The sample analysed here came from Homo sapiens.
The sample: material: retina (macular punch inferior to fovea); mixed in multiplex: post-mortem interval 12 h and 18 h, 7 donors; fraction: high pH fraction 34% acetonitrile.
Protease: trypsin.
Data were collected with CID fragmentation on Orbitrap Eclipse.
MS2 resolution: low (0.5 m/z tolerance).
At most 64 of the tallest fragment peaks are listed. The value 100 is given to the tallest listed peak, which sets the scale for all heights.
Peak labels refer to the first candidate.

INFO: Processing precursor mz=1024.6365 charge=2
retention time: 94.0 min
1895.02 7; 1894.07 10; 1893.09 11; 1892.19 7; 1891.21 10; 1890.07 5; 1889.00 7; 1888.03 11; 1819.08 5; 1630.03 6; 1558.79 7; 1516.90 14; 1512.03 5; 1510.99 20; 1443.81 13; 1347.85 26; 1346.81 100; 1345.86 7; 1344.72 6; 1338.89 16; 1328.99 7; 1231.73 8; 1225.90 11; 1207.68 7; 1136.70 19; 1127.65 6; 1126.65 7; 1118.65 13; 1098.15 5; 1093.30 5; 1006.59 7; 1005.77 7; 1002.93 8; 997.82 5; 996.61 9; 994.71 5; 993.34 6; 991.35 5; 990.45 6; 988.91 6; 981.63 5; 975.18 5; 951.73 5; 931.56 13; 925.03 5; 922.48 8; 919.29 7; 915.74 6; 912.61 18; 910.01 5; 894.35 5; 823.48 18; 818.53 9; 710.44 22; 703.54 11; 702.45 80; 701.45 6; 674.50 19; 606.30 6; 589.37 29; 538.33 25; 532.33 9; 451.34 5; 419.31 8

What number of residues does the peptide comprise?
Length: 14 residues.

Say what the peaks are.
451.34 is y(1) | 538.33 is y(2) | 710.44 is y(4) | 823.48 is y(5) | 922.48 is y(6) | 1136.70 is y(8) | 1346.81 is y(10) | 1516.90 is y(12) | 1630.03 is y(13) | 419.31 is b(1) | 532.33 is b(2) | 589.37 is b(3) | 702.45 is b(4) | 912.61 is b(6) | 1126.65 is b(8) | 1225.90 is b(9) | 1338.89 is b(10) | 1510.99 is b(12) | 1118.65 is y(8)-H2O | 1231.73 is y(9)-H2O | 1207.68 is b(9)-H2O | 674.50 is a(4) | 703.54 is b(4) isotope | 1347.85 is y(10) isotope | 1512.03 is b(12) isotope

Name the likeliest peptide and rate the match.
(tmtpro)-NLGIPIITVLGDSK(tmtpro)
Est. probability: 0.99